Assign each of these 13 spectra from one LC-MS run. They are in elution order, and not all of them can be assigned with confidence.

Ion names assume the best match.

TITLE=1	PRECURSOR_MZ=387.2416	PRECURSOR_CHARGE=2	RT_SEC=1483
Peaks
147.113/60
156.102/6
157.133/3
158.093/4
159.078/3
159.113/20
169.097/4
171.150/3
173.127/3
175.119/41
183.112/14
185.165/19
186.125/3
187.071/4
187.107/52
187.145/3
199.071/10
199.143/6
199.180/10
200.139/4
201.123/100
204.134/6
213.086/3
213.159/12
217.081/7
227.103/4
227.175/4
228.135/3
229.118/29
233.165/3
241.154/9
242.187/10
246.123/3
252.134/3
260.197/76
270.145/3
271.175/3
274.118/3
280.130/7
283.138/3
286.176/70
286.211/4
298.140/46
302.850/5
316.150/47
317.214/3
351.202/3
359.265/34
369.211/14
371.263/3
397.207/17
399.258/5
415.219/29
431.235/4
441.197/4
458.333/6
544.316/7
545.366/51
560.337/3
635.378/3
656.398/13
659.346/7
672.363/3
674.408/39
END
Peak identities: {"147.113": "y1 +K", "260.197": "y2 +I", "359.265": "y3 +V", "458.333": "y4 +V", "545.366": "y5 +S", "674.408": "y6 +E", "229.118": "b2 +VE", "316.150": "b3 +S", "415.219": "b4 +V", "242.187": "y2-H2O", "656.398": "y6-H2O", "298.140": "b3-H2O", "397.207": "b4-H2O", "201.123": "a2", "159.113": "int. SV-CO", "169.097": "int. SV-H2O", "171.150": "int. VV-CO", "185.165": "int. VI-CO", "187.107": "int. SV", "199.071": "int. ES-H2O", "199.143": "int. VV", "213.159": "int. VI", "217.081": "int. ES", "286.176": "int. SVV", "399.258": "int. SVVI"}
Peptide call: VESVVIK
Probability: 99%
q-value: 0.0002
Precursor neutral mass: 772.469 Da

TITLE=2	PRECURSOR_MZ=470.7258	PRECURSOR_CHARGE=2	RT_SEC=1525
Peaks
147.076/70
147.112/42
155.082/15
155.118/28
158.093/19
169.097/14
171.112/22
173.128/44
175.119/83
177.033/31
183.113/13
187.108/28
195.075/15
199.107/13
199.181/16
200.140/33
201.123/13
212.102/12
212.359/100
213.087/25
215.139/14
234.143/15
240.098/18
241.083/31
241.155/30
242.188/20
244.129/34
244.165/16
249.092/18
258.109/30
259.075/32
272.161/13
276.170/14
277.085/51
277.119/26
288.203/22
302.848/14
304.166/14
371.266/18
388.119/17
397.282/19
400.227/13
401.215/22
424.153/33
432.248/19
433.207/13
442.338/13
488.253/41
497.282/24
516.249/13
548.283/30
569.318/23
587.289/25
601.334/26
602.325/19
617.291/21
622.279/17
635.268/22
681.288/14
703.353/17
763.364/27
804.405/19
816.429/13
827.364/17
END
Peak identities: -
Peptide call: no peptide assigned
Precursor neutral mass: 939.437 Da

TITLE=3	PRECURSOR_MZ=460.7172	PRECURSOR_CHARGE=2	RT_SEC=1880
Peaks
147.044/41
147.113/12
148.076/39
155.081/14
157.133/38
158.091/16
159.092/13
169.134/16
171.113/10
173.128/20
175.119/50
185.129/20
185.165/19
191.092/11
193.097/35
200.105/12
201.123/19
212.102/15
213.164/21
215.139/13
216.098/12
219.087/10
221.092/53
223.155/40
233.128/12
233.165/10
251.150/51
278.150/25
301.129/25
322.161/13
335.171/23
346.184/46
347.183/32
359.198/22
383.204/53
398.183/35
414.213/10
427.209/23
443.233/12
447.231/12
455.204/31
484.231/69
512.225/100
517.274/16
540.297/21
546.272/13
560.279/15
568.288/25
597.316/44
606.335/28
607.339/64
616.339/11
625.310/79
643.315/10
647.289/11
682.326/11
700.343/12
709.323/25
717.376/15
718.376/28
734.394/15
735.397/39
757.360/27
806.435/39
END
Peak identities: {"175.119": "y1 +R", "643.315": "y5", "322.161": "y5 2+", "757.360": "y6 +N", "158.091": "y1-NH3", "625.310": "y5-H2O"}
Peptide call: YNPQENR
Probability: 90%
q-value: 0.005
Precursor neutral mass: 919.420 Da

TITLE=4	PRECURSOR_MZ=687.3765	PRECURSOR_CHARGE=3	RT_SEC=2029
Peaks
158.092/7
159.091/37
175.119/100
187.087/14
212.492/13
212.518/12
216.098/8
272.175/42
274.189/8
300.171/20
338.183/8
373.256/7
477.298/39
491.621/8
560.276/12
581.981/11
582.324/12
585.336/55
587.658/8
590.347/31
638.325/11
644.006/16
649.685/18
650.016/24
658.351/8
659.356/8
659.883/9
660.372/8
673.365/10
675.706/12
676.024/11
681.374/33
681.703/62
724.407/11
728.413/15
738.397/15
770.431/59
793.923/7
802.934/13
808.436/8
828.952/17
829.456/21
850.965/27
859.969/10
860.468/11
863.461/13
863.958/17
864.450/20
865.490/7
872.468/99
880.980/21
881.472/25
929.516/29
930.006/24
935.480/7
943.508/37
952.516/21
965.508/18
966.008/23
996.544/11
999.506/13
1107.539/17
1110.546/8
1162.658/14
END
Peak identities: {"175.119": "y1 +R", "585.336": "y5", "477.298": "y8 2+ +LVR", "590.347": "y10 2+ +PE", "880.980": "y15 2+", "587.658": "y15 3+", "649.685": "y16 3+ +W", "300.171": "b2 +LW", "1107.539": "b9", "738.397": "b12 2+ +LVR", "943.508": "b16 2+", "158.092": "y1-NH3", "724.407": "y6-NH3", "1162.658": "y10-NH3", "659.883": "y11-NH3 2+", "728.413": "y12-NH3 2+", "828.952": "y14-NH3 2+", "872.468": "y15-NH3 2+", "965.508": "y16-NH3 2+", "272.175": "a2", "681.374": "prec-H2O 3+", "681.703": "prec-NH3 3+", "159.091": "Imm-W", "650.016": "y16 3+ 13C", "829.456": "y14-NH3 2+ 13C", "966.008": "y16-NH3 2+ 13C"}
Peptide call: LWSNSHRPELVRPALER
Probability: 90%
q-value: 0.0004
Precursor neutral mass: 2059.108 Da

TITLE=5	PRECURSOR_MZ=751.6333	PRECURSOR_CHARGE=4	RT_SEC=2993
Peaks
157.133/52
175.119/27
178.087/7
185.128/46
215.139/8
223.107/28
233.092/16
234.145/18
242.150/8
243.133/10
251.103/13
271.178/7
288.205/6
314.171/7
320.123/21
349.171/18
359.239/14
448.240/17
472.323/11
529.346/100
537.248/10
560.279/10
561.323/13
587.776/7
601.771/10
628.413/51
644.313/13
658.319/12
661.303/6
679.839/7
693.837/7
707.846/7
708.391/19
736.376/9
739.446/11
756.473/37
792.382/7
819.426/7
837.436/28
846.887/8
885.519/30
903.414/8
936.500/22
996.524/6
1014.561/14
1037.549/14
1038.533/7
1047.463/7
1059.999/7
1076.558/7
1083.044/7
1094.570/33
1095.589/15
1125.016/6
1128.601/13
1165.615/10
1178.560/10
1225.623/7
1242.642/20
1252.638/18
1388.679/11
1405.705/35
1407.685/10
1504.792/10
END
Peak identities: {"175.119": "y1 +R", "288.205": "y2 +I", "359.239": "y3 +A", "472.323": "y4 +L", "529.346": "y5 +G", "628.413": "y6 +V", "756.473": "y7 +Q", "885.519": "y8 +E", "1014.561": "y9 +E", "1128.601": "y10 +N", "1242.642": "y11 +N", "1405.705": "y12 +Y", "1083.044": "y19 2+", "185.128": "b2 +LA", "1059.999": "b19 2+", "271.178": "y2-NH3", "739.446": "y7-NH3", "1225.623": "y11-NH3", "1388.679": "y12-NH3", "157.133": "a2", "215.139": "int. IE-CO", "242.150": "int. GLA", "243.133": "int. IE", "314.171": "int. AIE"}
Peptide call: LAIEAGFHHIDSAHVYNNEEQVGLAIR
Probability: 99%
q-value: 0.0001
Precursor neutral mass: 3002.504 Da

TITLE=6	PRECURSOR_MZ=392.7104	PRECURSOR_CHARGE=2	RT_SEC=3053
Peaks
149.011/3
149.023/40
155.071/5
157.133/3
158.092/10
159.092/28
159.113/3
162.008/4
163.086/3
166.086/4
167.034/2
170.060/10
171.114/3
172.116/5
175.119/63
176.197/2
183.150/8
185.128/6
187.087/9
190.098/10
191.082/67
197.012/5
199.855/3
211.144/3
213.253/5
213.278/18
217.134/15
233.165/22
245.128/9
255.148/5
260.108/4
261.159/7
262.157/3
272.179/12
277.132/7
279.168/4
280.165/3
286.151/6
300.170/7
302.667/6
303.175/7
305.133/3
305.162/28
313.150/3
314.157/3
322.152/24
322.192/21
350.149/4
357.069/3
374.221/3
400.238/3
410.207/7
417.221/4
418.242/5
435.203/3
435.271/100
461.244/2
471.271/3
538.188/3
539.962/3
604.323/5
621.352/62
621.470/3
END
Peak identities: {"175.119": "y1 +R", "303.175": "y2 +Q", "400.238": "y3 +P", "471.271": "y4 +A", "314.157": "b3 +CLP", "158.092": "y1-NH3", "286.151": "y2-NH3"}
Peptide call: CLPAPQR
Probability: 85%
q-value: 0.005
Precursor neutral mass: 783.406 Da

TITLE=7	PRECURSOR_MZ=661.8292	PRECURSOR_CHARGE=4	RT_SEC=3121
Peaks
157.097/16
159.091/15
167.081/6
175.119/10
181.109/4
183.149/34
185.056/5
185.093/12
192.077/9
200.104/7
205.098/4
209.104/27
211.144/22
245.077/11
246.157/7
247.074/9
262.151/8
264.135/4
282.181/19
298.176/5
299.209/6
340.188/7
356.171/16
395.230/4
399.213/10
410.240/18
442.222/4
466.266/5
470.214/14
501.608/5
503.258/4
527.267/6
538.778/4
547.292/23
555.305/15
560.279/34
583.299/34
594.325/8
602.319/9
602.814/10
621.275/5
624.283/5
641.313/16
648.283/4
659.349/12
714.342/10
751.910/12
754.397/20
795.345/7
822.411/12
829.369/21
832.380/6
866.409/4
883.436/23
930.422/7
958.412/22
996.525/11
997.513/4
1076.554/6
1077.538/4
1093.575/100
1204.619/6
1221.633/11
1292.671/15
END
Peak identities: {"175.119": "y1 +R", "262.151": "y2 +S", "399.213": "y3 +H", "527.267": "y4 +Q", "264.135": "y4 2+", "641.313": "y5 +N", "754.397": "y6 +L", "883.436": "y7 +E", "442.222": "y7 2+", "996.525": "y8 +L", "1093.575": "y9 +P", "547.292": "y9 2+", "1221.633": "y10 +Q", "1292.671": "y11 +A", "751.910": "y13 2+ +PL", "501.608": "y13 3+", "209.104": "b2 +AH", "356.171": "b3 +F", "470.214": "b5 +GG", "583.299": "b6 +I", "714.342": "b7 +M", "829.369": "b8 +D", "958.412": "b9 +E", "624.283": "y5-NH3", "866.409": "y7-NH3", "1076.554": "y9-NH3", "538.778": "y9-NH3 2+", "1204.619": "y10-NH3", "602.319": "y10-H2O 2+", "602.814": "y10-NH3 2+", "181.109": "a2", "555.305": "a6", "157.097": "int. PS-CO", "167.081": "int. PS-H2O", "183.149": "int. PL-CO", "185.093": "int. PS", "200.104": "int. AQ", "205.098": "int. FG", "211.144": "int. PL", "245.077": "int. DE", "247.074": "int. MD", "282.181": "int. PLA", "298.176": "int. SPL", "340.188": "int. PLE", "395.230": "int. PSPL", "410.240": "int. PLAQ", "466.266": "int. PSPLA", "594.325": "int. PSPLAQ"}
Peptide call: AHFGGIMDEPSPLAQPLELNQHSR
Probability: 99%
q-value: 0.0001
Precursor neutral mass: 2643.288 Da

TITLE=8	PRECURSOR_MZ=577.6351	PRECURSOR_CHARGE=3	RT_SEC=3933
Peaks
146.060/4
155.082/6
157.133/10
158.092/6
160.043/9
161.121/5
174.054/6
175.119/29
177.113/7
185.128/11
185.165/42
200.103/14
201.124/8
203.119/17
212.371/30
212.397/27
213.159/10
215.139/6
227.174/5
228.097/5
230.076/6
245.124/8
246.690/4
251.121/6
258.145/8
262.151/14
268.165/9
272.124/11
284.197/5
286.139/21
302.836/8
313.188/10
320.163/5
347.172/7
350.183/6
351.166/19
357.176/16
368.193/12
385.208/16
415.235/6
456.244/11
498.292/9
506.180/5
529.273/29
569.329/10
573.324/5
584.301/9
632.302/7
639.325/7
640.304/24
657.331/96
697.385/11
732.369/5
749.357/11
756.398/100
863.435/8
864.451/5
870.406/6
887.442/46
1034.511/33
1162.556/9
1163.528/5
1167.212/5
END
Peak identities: -
Peptide call: no reliable match
Precursor neutral mass: 1729.883 Da

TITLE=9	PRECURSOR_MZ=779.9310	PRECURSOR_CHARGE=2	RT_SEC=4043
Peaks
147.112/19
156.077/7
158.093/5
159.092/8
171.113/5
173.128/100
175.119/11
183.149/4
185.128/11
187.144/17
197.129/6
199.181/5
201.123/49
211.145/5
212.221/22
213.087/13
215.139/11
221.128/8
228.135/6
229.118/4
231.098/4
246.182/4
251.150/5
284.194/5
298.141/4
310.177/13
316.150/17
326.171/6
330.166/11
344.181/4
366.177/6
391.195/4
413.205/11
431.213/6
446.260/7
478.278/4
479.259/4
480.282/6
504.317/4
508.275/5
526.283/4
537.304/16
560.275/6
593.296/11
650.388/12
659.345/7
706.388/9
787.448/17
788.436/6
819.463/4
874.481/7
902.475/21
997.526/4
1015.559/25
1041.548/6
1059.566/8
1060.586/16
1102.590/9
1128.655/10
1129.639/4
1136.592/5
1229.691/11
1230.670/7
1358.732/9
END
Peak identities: {"147.112": "y1 +K", "310.177": "y2 +Y", "480.282": "y4 +GL", "537.304": "y5 +G", "650.388": "y6 +L", "787.448": "y7 +H", "902.475": "y8 +D", "1015.559": "y9 +L", "1229.691": "y11 +TL", "1358.732": "y12 +E", "201.123": "b2 +SL", "330.166": "b3 +E", "431.213": "b4 +T", "1136.592": "b11", "413.205": "b4-H2O", "526.283": "b5-H2O", "173.128": "a2", "171.113": "int. LG", "187.144": "int. TL-CO", "197.129": "int. TL-H2O", "213.087": "int. ET-H2O", "215.139": "int. TL", "228.135": "int. LGG", "229.118": "int. LD", "231.098": "int. ET", "251.150": "int. HL", "326.171": "int. LET-H2O", "344.181": "int. LET", "366.177": "int. LDH", "391.195": "int. GGLY", "479.259": "int. LLDH"}
Peptide call: SLETLLDHLGGLYK
Probability: 99%
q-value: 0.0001
Precursor neutral mass: 1557.847 Da

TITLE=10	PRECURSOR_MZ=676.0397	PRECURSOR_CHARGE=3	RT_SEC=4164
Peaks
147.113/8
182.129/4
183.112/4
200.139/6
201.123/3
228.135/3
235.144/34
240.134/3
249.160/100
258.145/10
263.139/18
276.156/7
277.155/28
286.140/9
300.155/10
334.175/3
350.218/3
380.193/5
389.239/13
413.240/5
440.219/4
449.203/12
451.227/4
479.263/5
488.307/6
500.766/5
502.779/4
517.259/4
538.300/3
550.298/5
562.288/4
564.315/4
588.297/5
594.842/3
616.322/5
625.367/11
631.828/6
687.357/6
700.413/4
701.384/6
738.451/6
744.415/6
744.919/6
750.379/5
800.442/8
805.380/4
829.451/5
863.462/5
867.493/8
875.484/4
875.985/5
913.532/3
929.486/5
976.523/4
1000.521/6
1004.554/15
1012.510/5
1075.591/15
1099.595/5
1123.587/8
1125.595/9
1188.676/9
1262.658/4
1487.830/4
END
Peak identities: {"147.113": "y1 +K", "276.156": "y2 +E", "389.239": "y3 +L", "488.307": "y4 +V", "625.367": "y5 +H", "738.451": "y6 +I", "867.493": "y7 +E", "1004.554": "y8 +H", "502.779": "y8 2+", "1075.591": "y9 +A", "538.300": "y9 2+", "1188.676": "y10 +L", "594.842": "y10 2+", "1487.830": "y13 +ADI", "744.415": "y13 2+", "875.484": "y15 2+ +YV", "277.155": "b2 +YI", "440.219": "b3 +Y", "701.384": "b12 2+", "875.985": "b15 2+ +HVL", "258.145": "y2-H2O", "249.160": "a2", "235.144": "int. YV-CO", "263.139": "int. YV", "286.140": "int. VAD", "300.155": "int. ADI", "334.175": "int. YVA", "350.218": "int. IHV", "380.193": "int. HEI", "413.240": "int. ADIL", "449.203": "int. YVAD", "451.227": "int. LAHE", "479.263": "int. EIHV", "744.919": "y13 2+ 13C"}
Peptide call: YIYVADILAHEIHVLEK
Probability: 99%
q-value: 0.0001
Precursor neutral mass: 2025.097 Da
Looks chimeric with: QVFFELNGQLR/2 at m/z 675.86, with b2 228.135, y6 700.413, y7 829.451, y8 976.523, y9 1123.587

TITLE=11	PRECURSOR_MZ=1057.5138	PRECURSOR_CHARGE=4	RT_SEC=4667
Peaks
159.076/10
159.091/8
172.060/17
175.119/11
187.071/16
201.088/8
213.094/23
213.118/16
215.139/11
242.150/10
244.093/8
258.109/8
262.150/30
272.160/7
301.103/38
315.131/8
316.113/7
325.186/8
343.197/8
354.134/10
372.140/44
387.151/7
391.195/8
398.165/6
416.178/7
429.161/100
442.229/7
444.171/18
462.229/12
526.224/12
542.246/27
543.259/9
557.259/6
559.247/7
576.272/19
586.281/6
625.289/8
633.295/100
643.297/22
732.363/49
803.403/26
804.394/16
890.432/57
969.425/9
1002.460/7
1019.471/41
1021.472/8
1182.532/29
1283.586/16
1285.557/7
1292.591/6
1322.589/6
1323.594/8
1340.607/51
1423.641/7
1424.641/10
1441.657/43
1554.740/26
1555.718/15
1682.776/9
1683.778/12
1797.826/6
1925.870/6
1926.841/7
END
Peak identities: -
Peptide call: unidentified
Precursor neutral mass: 4226.026 Da

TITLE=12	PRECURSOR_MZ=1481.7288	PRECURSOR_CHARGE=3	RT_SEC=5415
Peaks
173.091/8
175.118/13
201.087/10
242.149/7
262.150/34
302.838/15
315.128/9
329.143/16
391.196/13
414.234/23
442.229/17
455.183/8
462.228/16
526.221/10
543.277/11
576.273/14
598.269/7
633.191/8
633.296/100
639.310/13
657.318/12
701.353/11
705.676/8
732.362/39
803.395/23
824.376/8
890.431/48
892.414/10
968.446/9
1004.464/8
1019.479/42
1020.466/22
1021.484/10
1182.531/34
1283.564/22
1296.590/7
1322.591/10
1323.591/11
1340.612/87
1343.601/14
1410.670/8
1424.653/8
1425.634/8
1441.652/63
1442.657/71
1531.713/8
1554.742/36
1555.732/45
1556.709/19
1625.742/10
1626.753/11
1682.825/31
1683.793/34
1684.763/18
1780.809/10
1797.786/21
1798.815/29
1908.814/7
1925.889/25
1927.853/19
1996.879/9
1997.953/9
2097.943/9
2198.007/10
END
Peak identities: -
Peptide call: not identified
Precursor neutral mass: 4442.165 Da

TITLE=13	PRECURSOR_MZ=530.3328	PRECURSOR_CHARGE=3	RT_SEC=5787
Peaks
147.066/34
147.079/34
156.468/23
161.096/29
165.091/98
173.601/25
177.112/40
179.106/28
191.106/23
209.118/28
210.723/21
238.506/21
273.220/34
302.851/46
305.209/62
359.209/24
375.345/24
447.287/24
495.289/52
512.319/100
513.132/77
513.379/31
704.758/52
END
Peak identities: -
Peptide call: unidentified
Precursor neutral mass: 1587.977 Da

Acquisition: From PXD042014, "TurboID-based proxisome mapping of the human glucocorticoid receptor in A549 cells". The sample comes from Homo sapiens. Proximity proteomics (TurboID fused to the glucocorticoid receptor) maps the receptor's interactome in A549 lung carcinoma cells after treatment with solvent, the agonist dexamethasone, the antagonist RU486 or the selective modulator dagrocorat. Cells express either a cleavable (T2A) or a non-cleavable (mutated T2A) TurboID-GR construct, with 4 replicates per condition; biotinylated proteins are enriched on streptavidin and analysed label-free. Sample conditions: strain: A549; material: cells; extract: streptavidin pull-down of biotinylated proteins. Digest: trypsin. Acquisition details: instrument Q Exactive HF, fragmentation HCD.